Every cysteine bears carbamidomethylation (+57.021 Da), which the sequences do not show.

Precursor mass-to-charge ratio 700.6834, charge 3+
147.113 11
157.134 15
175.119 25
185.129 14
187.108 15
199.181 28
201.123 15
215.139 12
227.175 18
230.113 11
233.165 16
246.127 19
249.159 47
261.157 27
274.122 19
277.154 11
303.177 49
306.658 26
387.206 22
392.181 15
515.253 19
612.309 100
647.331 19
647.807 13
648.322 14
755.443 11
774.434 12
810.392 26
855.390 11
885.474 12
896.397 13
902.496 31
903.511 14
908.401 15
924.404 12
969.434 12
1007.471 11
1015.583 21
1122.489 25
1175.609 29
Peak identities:
| m/z | ion |
|---|---|
| 175.119 | y1 |
| 303.177 | y2 |
| 515.253 | y4 |
| 612.309 | y5 |
| 306.658 | y5++ |
| 855.390 | y7 |
| 969.434 | y8 |
| 261.157 | b2 |
| 902.496 | b8 |
| 885.474 | b8-NH3 |
| 233.165 | a2 |
| 230.113 | int. SAA |
Best match: LFTQAIEVSAANNEPPDQR [fairly high]
Chemical formula: C90H142N26O32
Error: +0.0 ppm
Backbone bonds with an ion: 8 of 18
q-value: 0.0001
Precursor neutral mass: 2099.028 Da
Order taken from the database: L1-F2, T3-V8, S9-A11, N13-E14, P16-D17

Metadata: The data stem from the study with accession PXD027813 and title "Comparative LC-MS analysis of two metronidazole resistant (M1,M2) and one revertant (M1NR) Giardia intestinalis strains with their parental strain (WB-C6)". Organism: Giardia lamblia ATCC 50803. The sample: material: trophozoite cells; medium: TYI-S-33; strain: WB-C6; genotype: parental, metronidazole sensitive. Proteolytic enzyme: trypsin. The measurements used Q Exactive Plus as the mass spectrometer and HCD for fragmentation.